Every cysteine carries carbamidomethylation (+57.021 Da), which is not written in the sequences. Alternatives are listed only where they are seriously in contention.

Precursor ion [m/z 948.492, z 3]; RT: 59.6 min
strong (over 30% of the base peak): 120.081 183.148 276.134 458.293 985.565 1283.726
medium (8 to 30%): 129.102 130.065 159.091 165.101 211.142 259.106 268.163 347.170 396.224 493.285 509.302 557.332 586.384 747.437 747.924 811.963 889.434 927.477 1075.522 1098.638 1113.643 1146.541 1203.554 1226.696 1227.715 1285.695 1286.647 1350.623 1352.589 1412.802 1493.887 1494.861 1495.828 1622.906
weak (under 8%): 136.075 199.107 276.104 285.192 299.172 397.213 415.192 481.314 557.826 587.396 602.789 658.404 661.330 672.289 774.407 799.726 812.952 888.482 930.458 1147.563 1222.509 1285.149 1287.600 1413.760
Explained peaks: {"458.293": "y4", "658.404": "y6", "985.565": "y9", "493.285": "y9^2", "1098.638": "y10", "1226.696": "y11", "1283.726": "y12", "747.437": "y14^2", "661.330": "b6", "774.407": "b7", "889.434": "b8", "1075.522": "b9", "1146.541": "b10", "1350.623": "b12", "129.102": "y1-H2O", "1622.906": "y15-H2O", "183.148": "internal-PL-CO", "199.107": "internal-PT", "211.142": "internal-PL", "268.163": "internal-PLG", "276.134": "internal-FQ", "299.172": "internal-LGQ", "347.170": "internal-FQA", "396.224": "internal-PLGQ", "120.081": "imm(F)", "159.091": "imm(W)"}
Best candidate: KFQAGELDWAGM[Oxidation]PLGQLPTESLPTLK (90%)
Molecular formula: C129H203N31O39S
Theoretical neutral mass: 2842.4575 Da
Explained intensity: 61%
Bond coverage: 12 of 25

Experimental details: The sample was sourced from Bacillus subtilis. The sample: strain: NCIB3610. Protein cleavage by trypsin. The measurements were made on Q Exactive.